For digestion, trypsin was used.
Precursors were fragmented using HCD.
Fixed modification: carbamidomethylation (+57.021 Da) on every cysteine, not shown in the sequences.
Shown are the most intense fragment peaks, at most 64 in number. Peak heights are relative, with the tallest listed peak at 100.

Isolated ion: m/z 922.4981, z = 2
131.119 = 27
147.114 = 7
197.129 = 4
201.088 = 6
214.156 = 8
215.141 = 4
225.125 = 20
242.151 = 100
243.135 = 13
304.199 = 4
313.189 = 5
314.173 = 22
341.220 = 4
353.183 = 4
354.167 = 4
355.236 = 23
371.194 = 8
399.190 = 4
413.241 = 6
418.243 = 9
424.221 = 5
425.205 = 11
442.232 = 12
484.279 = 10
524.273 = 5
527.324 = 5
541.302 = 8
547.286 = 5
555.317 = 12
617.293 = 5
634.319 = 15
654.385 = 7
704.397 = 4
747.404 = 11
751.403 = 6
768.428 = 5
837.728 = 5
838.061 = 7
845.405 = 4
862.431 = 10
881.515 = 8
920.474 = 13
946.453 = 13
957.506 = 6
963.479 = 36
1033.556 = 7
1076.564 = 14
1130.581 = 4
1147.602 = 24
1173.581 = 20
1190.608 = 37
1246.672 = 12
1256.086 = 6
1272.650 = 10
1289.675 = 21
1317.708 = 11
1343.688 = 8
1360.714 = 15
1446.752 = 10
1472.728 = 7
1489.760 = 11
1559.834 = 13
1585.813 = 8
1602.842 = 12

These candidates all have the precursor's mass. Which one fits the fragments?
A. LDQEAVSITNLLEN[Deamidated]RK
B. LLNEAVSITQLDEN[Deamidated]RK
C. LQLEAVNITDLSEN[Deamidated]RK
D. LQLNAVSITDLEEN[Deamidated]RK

Candidate C, LQLEAVNITDLSEN[Deamidated]RK. The counts of b and y ions that match are 4 for A, 5 for B, 20 for C and 7 for D.

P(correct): 0.99
Fragment annotation:
147.114 → y1
418.243 → y3
547.286 → y4
634.319 → y5
747.404 → y6
862.431 → y7
963.479 → y8
1076.564 → y9
1190.608 → y10
1289.675 → y11
1360.714 → y12
1489.760 → y13
1602.842 → y14
242.151 → b2
355.236 → b3
484.279 → b4
555.317 → b5
654.385 → b6
768.428 → b7
881.515 → b8
617.293 → y5-NH3
845.405 → y7-NH3
946.453 → y8-NH3
1173.581 → y10-NH3
1272.650 → y11-NH3
1343.688 → y12-NH3
1472.728 → y13-NH3
1585.813 → y14-NH3
225.125 → b2-NH3
751.403 → b7-NH3
214.156 → a2
527.324 → a5
197.129 → int. IT-H2O
201.088 → int. EA
215.141 → int. IT
243.135 → int. LE
314.173 → int. LEA
353.183 → int. QLE-H2O
371.194 → int. QLE
413.241 → int. LEAV
442.232 → int. QLEA